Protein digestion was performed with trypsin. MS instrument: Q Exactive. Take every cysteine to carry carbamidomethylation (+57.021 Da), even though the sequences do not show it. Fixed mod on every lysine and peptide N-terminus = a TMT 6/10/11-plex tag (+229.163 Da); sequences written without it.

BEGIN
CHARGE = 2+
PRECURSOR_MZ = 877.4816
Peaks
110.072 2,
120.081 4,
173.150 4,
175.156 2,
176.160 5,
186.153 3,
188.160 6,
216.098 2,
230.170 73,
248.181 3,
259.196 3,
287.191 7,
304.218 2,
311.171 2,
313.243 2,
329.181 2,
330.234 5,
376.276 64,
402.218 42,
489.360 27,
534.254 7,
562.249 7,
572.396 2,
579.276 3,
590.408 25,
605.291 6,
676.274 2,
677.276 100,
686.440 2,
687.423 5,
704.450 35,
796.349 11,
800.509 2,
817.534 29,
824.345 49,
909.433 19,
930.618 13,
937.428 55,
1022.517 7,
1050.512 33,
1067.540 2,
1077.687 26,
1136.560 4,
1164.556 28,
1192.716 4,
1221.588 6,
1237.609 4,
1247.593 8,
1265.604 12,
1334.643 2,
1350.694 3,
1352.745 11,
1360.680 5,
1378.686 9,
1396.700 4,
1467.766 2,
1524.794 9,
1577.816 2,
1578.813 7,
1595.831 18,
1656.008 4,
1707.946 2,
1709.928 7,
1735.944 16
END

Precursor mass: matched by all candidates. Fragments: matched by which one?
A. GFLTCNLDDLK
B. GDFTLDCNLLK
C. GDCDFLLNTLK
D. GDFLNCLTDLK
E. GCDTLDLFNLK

C, sequence GDCDFLLNTLK.

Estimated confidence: 0.99
Fragment ions:
- 376.276: y1
- 489.360: y2
- 590.408: y3
- 704.450: y4
- 817.534: y5
- 930.618: y6
- 1077.687: y7
- 1192.716: y8
- 1352.745: y9
- 1467.766: y10
- 287.191: b1
- 402.218: b2
- 562.249: b3
- 677.276: b4
- 824.345: b5
- 937.428: b6
- 1050.512: b7
- 1164.556: b8
- 1265.604: b9
- 1378.686: b10
- 572.396: y3-H2O
- 686.440: y4-H2O
- 687.423: y4-NH3
- 800.509: y5-NH3
- 1247.593: b9-H2O
- 1360.680: b10-H2O
- 259.196: a1
- 534.254: a3
- 796.349: a5
- 909.433: a6
- 1022.517: a7
- 1136.560: a8
- 1237.609: a9
- 1350.694: a10
- 216.098: int(NT)
- 311.171: int(LNT-H2O)
- 329.181: int(LNT)
- 120.081: imm F
- 230.170: cleaved tag